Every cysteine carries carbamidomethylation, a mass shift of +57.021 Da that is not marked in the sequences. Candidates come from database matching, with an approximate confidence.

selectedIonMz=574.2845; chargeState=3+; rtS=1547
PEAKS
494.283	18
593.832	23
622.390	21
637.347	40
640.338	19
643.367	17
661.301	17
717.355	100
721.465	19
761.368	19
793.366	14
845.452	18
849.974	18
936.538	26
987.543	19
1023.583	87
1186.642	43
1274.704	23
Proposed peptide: TWCSYSSQVKSLFK (confidence 99%)
PTMs: only the fixed ones
Elemental formula: C78H117N19O23S
Calculated monoisotopic mass: 1719.8290 Da
Mass error: +1.5 ppm
Bonds covered: 7 of 13
Order taken from the database: T1-W2, S7-Q8, K10-K14
Assigned peaks: 593.83 y10(2+), 622.39 y5, 637.35 y11(2+), 717.36 y12(2+), 721.47 y6, 936.54 y8, 1023.58 y9, 1186.64 y10

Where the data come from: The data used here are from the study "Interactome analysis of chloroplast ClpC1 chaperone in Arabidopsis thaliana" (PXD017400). The specimen is from Arabidopsis thaliana. Recorded for this sample: material: rosette leaf, StrepTactin affinity eluate. Proteolytic enzyme: trypsin. Acquired on Q Exactive.